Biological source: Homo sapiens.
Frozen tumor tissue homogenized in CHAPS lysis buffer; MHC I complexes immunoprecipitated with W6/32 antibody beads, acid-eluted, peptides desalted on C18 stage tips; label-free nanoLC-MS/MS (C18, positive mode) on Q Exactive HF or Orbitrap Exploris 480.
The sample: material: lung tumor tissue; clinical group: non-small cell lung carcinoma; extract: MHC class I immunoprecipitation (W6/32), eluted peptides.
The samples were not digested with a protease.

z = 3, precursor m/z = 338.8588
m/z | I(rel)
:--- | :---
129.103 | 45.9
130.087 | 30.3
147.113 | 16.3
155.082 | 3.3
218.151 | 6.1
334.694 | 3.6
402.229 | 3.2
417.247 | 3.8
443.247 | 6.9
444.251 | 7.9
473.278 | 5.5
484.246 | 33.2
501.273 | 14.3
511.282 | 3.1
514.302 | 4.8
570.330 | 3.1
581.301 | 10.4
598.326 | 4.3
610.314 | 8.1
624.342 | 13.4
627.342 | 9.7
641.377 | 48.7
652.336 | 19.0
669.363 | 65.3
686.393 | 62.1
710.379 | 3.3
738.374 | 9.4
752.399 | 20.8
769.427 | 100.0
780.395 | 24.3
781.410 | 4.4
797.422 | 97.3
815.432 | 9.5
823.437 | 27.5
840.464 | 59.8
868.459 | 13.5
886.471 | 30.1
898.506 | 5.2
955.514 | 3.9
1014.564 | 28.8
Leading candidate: RMRGPAQAK - 0.99
Mods: none | Chemical formula: C41H75N17O11S | Share of listed intensity explained: 69% | Bond coverage: 6 of 8 | Taxon: Homo sapiens
Interpreted peaks: 129.103 = y1-H2O; 130.087 = y1-NH3; 147.113 = y1; 155.082 = internal GP; 218.151 = y2; 417.247 = y4; 444.251 = b3; 473.278 = a4; 484.246 = b4-NH3; 501.273 = b4; 514.302 = y5; 570.330 = a5; 581.301 = b5-NH3; 598.326 = b5; 652.336 = b6-NH3; 669.363 = b6; 769.427 = a7; 780.395 = b7-NH3; 797.422 = b7; 840.464 = a8; 868.459 = b8; 1014.564 = prec